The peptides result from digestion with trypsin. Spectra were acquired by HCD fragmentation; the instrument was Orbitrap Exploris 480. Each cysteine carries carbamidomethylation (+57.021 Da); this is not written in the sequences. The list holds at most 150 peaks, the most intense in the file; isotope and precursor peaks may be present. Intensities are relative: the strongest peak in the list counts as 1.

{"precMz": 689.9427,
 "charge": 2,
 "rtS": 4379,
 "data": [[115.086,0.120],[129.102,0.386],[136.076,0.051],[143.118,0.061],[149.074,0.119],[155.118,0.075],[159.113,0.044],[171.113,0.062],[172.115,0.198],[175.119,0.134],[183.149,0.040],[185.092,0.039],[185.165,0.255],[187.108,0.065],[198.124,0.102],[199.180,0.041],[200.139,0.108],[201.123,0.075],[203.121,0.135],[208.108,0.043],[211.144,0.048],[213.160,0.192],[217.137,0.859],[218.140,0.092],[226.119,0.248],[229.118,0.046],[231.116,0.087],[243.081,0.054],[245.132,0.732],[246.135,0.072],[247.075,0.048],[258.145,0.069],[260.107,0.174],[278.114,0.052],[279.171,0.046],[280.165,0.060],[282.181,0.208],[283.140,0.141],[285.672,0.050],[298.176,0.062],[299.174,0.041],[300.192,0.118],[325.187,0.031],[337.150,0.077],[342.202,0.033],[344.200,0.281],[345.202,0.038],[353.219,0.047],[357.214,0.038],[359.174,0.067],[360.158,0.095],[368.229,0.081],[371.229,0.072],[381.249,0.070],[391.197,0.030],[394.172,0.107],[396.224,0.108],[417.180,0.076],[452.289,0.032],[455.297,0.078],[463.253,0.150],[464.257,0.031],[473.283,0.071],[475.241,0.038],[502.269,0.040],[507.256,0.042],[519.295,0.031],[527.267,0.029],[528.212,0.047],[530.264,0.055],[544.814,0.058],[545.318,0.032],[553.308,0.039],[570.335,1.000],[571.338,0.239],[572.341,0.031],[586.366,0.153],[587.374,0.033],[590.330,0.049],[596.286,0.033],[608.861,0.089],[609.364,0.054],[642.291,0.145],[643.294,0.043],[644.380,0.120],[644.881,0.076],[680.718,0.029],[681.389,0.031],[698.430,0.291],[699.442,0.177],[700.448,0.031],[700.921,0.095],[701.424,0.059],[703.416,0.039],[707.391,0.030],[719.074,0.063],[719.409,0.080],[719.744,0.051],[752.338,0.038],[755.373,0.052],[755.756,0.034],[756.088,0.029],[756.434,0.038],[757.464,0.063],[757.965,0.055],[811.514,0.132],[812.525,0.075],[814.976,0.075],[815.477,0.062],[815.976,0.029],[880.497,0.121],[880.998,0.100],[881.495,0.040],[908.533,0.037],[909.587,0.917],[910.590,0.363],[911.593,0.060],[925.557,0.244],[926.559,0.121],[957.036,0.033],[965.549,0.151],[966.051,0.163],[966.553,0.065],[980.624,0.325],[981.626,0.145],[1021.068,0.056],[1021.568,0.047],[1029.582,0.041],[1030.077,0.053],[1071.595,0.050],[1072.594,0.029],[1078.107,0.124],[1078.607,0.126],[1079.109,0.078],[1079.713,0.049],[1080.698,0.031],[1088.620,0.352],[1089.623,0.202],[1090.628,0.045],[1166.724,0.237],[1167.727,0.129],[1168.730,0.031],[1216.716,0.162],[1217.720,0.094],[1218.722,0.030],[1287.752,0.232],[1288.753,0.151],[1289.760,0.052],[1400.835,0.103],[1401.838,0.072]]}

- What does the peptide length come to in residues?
  A total of 14 residues.

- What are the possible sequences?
  VLSVAPLLGAAIVR, 99%

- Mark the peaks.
  909.587 -> y9 | 910.590 -> y9 13C | 980.624 -> y10 | 185.165 -> a2 | 1166.724 -> y12 | 282.181 -> b3-H2O | 213.160 -> b2 | 586.366 -> y6 | 981.626 -> y10 13C | 175.119 -> y1 | 1167.727 -> y12 13C | 300.192 -> b3 | 455.297 -> y9²⁺ | 371.229 -> internal LSVA | 381.249 -> b4-H2O | 258.145 -> internal SVA | 911.593 -> y9 13C2 | 587.374 -> y6 13C | 452.289 -> b5-H2O | 1168.730 -> y12 13C2
Likely interfering peptide: MLVMQPQGLMDIIAKYNIKPGAVAR, charge 4, m/z 690.13; its peaks: 245.132 -> b2 | 344.200 -> b3 | 473.283 -> y5 | 475.241 -> b4 | 570.335 -> y6 | 698.430 -> y7 | 811.514 -> y8 | 925.557 -> y9 | 1088.620 -> y10 | 1216.716 -> y11 | 1287.752 -> y12 | 1400.835 -> y13